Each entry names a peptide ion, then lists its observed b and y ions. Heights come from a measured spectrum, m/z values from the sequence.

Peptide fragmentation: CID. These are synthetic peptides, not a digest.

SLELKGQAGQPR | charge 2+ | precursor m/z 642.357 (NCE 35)
201.123 , 7 "b2"
272.172 , 9 "y2"
330.166 , 19 "b3"
357.188 , 1 "y7 2+"
400.230 , 3 "y3"
414.235 , 1 "b8 2+"
421.236 , 10 "y8 2+"
443.250 , 12 "b4"
457.252 , 13 "y4"
477.778 , 26 "y9 2+"
528.289 , 13 "y5"
542.299 , 14 "y10 2+"
571.345 , 4 "b5"
598.841 , 3 "y11 2+"
628.366 , 4 "b6"
656.347 , 6 "y6"
713.369 , 100 "y7"
756.425 , 4 "b7"
827.462 , 5 "b8"
841.464 , 25 "y8"
884.484 , 2 "b9"
954.548 , 8 "y9"
1012.542 , 10 "b10"
1083.591 , 4 "y10"
1109.595 , 1 "b11"

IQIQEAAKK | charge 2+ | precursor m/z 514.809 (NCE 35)
147.113 , 1 "y1"
209.145 , 1 "y4 2+"
242.150 , 33 "b2"
275.208 , 3 "y2"
346.245 , 4 "y3"
355.234 , 7 "b3"
394.237 , 3 "y7 2+"
417.282 , 6 "y4"
441.756 , 1 "b8 2+"
458.267 , 23 "y8 2+"
483.293 , 3 "b4"
546.325 , 8 "y5"
612.335 , 3 "b5"
674.383 , 27 "y6"
683.372 , 2 "b6"
754.409 , 8 "b7"
787.467 , 100 "y7"
882.504 , 3 "b8"
915.526 , 3 "y8"

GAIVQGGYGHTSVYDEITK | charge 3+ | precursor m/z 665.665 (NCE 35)
242.150 , 21 "b3"
248.160 , 1 "y2"
341.218 , 23 "b4"
361.245 , 1 "y3"
384.692 , 1 "y6 2+"
434.227 , 2 "y7 2+"
469.277 , 16 "b5"
490.287 , 2 "y4"
521.259 , 2 "b11 2+"
526.298 , 3 "b6"
528.266 , 2 "y9 2+"
564.775 , 6 "b12 2+"
583.320 , 1 "b7"
596.796 , 6 "y10 2+"
605.314 , 11 "y5"
614.309 , 12 "b13 2+"
625.307 , 9 "y11 2+"
695.841 , 1 "b14 2+"
706.838 , 4 "y12 2+"
735.349 , 19 "y13 2+"
746.383 , 3 "b8"
763.860 , 95 "y14 2+"
768.377 , 17 "y6"
803.405 , 2 "b9"
827.889 , 95 "y15 2+"
867.446 , 9 "y7"
874.418 , 3 "b17 2+"
877.423 , 100 "y16 2+"
924.942 , 2 "b18 2+"
933.965 , 13 "y17 2+"
940.464 , 1 "b10"
954.478 , 1 "y8"
969.484 , 1 "y18 2+"
1055.526 , 1 "y9"
1128.543 , 1 "b12"
1192.584 , 1 "y10"
1227.612 , 1 "b13"
1249.606 , 1 "y11"

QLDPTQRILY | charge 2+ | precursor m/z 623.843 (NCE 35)
182.081 , 3 "y1"
242.150 , 5 "b2"
295.165 , 12 "y2"
346.708 , 1 "y5 2+"
357.177 , 6 "b3"
397.232 , 1 "y6 2+"
408.249 , 1 "y3"
420.222 , 1 "b7 2+"
445.758 , 13 "y7 2+"
454.230 , 18 "b4"
476.764 , 25 "b8 2+"
503.272 , 5 "y8 2+"
533.306 , 100 "b9 2+"
555.277 , 1 "b5"
559.814 , 1 "y9 2+"
564.350 , 7 "y4"
683.336 , 2 "b6"
692.409 , 3 "y5"
793.457 , 1 "y6"
839.437 , 2 "b7"
890.509 , 26 "y7"
952.521 , 14 "b8"
1005.536 , 17 "y8"
1065.605 , 3 "b9"
1118.620 , 1 "y9"

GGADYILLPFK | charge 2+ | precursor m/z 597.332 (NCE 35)
186.087 , 1 "b3"
294.181 , 3 "y2"
301.114 , 13 "b4"
391.234 , 100 "y3"
447.278 , 2 "y7 2+"
464.178 , 25 "b5"
504.318 , 73 "y4"
540.310 , 5 "y9 2+"
568.821 , 1 "y10 2+"
577.262 , 34 "b6"
617.402 , 65 "y5"
690.346 , 60 "b7"
730.486 , 52 "y6"
803.430 , 90 "b8"
893.549 , 32 "y7"
900.483 , 3 "b9"
1008.576 , 9 "y8"
1047.551 , 6 "b10"
1079.614 , 1 "y9"

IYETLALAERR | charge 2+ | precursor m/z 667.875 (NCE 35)
277.155 , 26 "b2"
322.696 , 3 "y5 2+"
331.220 , 100 "y2"
358.214 , 5 "y6 2+"
406.197 , 12 "b3"
414.756 , 10 "y7 2+"
460.263 , 9 "y3"
465.280 , 90 "y8 2+"
507.245 , 17 "b4"
529.801 , 28 "y9 2+"
531.300 , 19 "y4"
611.333 , 42 "y10 2+"
620.329 , 12 "b5"
644.384 , 28 "y5"
691.366 , 17 "b6"
715.421 , 30 "y6"
804.450 , 10 "b7"
828.505 , 13 "y7"
875.487 , 12 "b8"
929.553 , 10 "y8"
1004.530 , 19 "b9"
1058.595 , 12 "y9"
1160.631 , 77 "b10"
1221.659 , 2 "y10"

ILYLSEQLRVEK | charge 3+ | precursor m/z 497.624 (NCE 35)
147.113 , 1 "y1"
188.116 , 1 "y3 2+"
227.175 , 11 "b2"
266.166 , 1 "y4 2+"
276.155 , 1 "y2"
322.708 , 1 "y5 2+"
375.224 , 1 "y3"
386.737 , 1 "y6 2+"
390.239 , 2 "b3"
451.259 , 1 "y7 2+"
503.323 , 1 "b4"
531.325 , 1 "y4"
551.317 , 8 "y9 2+"
590.355 , 1 "b5"
608.358 , 1 "b10 2+"
632.848 , 100 "y10 2+"
644.409 , 1 "y5"
672.880 , 1 "b11 2+"
689.390 , 10 "y11 2+"
719.397 , 1 "b6"
772.468 , 1 "y6"
847.456 , 1 "b7"
960.540 , 1 "b8"
988.542 , 1 "y8"

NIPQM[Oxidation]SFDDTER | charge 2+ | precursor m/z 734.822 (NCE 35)
228.134 , 1 "b2"
304.162 , 1 "y2"
325.187 , 1 "b3"
391.669 , 1 "y6 2+"
405.209 , 1 "y3"
435.185 , 1 "y7 2+"
453.246 , 1 "b4"
508.703 , 1 "y8 2+"
520.236 , 1 "y4"
572.732 , 1 "y9 2+"
600.281 , 1 "b5"
621.259 , 100 "y10 2+"
635.263 , 1 "y5"
677.801 , 2 "y11 2+"
687.313 , 1 "b6"
782.332 , 1 "y6"
834.381 , 1 "b7"
869.364 , 1 "y7"
949.408 , 1 "b8"
1016.399 , 1 "y8"
1064.435 , 1 "b9"
1144.458 , 1 "y9"
1165.483 , 1 "b10"
1241.510 , 11 "y10"
1294.526 , 1 "b11"
1354.594 , 1 "y11"

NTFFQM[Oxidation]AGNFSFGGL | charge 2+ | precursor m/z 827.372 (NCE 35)
246.145 , 5 "y3"
363.166 , 14 "b3"
393.213 , 23 "y4"
480.245 , 53 "y5"
510.235 , 32 "b4"
627.314 , 75 "y6"
638.293 , 42 "b5"
741.357 , 31 "y7"
785.329 , 47 "b6"
798.378 , 58 "y8"
856.366 , 56 "b7"
869.415 , 52 "y9"
913.387 , 14 "b8"
1016.451 , 60 "y10"
1027.430 , 40 "b9"
1144.509 , 66 "y11"
1174.499 , 79 "b10"
1261.531 , 29 "b11"
1291.578 , 18 "y12"
1408.599 , 100 "b12"
1465.620 , 4 "b13"
1522.642 , 3 "b14"

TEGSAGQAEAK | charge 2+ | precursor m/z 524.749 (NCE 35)
218.150 , 7 "y2"
231.098 , 17 "b2"
288.119 , 4 "b3"
347.193 , 6 "y3"
375.151 , 6 "b4"
381.193 , 2 "y8 2+"
418.230 , 4 "y4"
446.188 , 22 "b5"
503.210 , 34 "b6"
546.288 , 2 "y5"
603.310 , 27 "y6"
631.268 , 3 "b7"
674.347 , 15 "y7"
761.379 , 9 "y8"
818.400 , 100 "y9"
831.348 , 11 "b9"
902.385 , 5 "b10"
947.443 , 1 "y10"

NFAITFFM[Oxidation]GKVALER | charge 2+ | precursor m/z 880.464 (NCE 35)
262.119 , 15 "b2"
304.162 , 6 "y2"
333.156 , 45 "b3"
417.246 , 15 "y3"
446.240 , 9 "b4"
460.255 , 6 "y8 2+"
488.283 , 27 "y4"
533.789 , 4 "y9 2+"
547.287 , 10 "b5"
587.292 , 37 "b10 2+"
587.351 , 37 "y5"
607.324 , 9 "y10 2+"
657.847 , 49 "y11 2+"
672.344 , 7 "b12 2+"
694.356 , 13 "b6"
714.389 , 49 "y12 2+"
715.446 , 22 "y6"
749.908 , 61 "y13 2+"
772.468 , 58 "y7"
793.408 , 16 "b14 2+"
823.442 , 36 "y14 2+"
841.424 , 38 "b7"
919.503 , 28 "y8"
988.460 , 14 "b8"
1045.481 , 10 "b9"
1066.571 , 72 "y9"
1173.576 , 17 "b10"
1213.640 , 55 "y10"
1272.645 , 19 "b11"
1314.688 , 100 "y11"
1343.682 , 9 "b12"
1427.771 , 16 "y12"
1456.766 , 6 "b13"
1498.809 , 14 "y13"
1585.808 , 17 "b14"

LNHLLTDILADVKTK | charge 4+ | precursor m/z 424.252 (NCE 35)
147.113 , 1 "y1"
159.113 , 1 "y4 3+"
183.100 , 1 "b3 2+"
197.455 , 1 "y5 3+"
221.134 , 1 "y6 3+"
228.134 , 3 "b2"
238.166 , 100 "y4 2+"
239.642 , 4 "b4 2+"
248.160 , 6 "y2"
258.829 , 1 "y7 3+"
295.679 , 2 "y5 2+"
296.184 , 18 "b5 2+"
296.524 , 18 "y8 3+"
331.198 , 16 "y6 2+"
334.866 , 4 "y9 3+"
346.708 , 12 "b6 2+"
365.193 , 4 "b3"
368.548 , 37 "y10 3+"
376.255 , 8 "y3"
387.740 , 62 "y7 2+"
404.222 , 21 "b7 2+"
406.243 , 9 "y11 3+"
443.938 , 24 "y12 3+"
444.282 , 24 "y8 2+"
460.764 , 12 "b8 2+"
475.324 , 5 "y4"
478.277 , 14 "b4"
489.624 , 4 "y13 3+"
501.795 , 49 "y9 2+"
516.631 , 1 "b14 3+"
517.306 , 7 "b9 2+"
527.638 , 32 "y14 3+"
552.319 , 48 "y10 2+"
552.824 , 31 "b10 2+"
590.351 , 8 "y5"
591.361 , 20 "b5"
608.861 , 4 "y11 2+"
610.338 , 11 "b11 2+"
659.872 , 1 "b12 2+"
661.388 , 12 "y6"
665.403 , 1 "y12 2+"
692.409 , 4 "b6"
774.443 , 6 "b14 2+"
774.472 , 6 "y7"
807.436 , 8 "b7"
887.556 , 1 "y8"
920.520 , 5 "b8"
1033.604 , 1 "b9"

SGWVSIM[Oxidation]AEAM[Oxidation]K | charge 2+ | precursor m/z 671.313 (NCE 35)
294.148 , 4 "y2"
331.140 , 39 "b3"
365.185 , 15 "y3"
413.196 , 1 "y7 2+"
430.208 , 23 "b4"
494.228 , 18 "y4"
506.246 , 4 "y9 2+"
517.241 , 8 "b5"
565.265 , 20 "y5"
599.286 , 31 "y10 2+"
627.797 , 1 "y11 2+"
630.325 , 8 "b6"
712.300 , 36 "y6"
777.360 , 8 "b7"
825.384 , 23 "y7"
848.397 , 13 "b8"
912.417 , 100 "y8"
977.440 , 14 "b9"
1011.485 , 37 "y9"
1048.477 , 5 "b10"
1195.512 , 12 "b11"
1197.564 , 1 "y10"
1254.586 , 1 "y11"

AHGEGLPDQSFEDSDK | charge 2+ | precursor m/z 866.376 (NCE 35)
349.172 , 4 "y3"
395.167 , 10 "b4"
452.189 , 4 "b5"
464.199 , 2 "y4"
565.273 , 44 "b6"
584.244 , 1 "y10 2+"
593.241 , 3 "y5"
640.786 , 1 "y11 2+"
662.326 , 1 "b7"
669.296 , 2 "y12 2+"
692.294 , 1 "b13 2+"
735.810 , 1 "b14 2+"
740.310 , 3 "y6"
762.328 , 5 "y14 2+"
777.353 , 5 "b8"
793.324 , 5 "b15 2+"
827.342 , 5 "y7"
830.858 , 12 "y15 2+"
905.411 , 2 "b9"
955.400 , 3 "y8"
1070.427 , 5 "y9"
1139.512 , 1 "b11"
1167.480 , 100 "y10"
1268.554 , 2 "b12"
1280.564 , 8 "y11"
1337.586 , 17 "y12"
1383.581 , 3 "b13"
1470.613 , 4 "b14"
1523.650 , 26 "y14"
1585.640 , 7 "b15"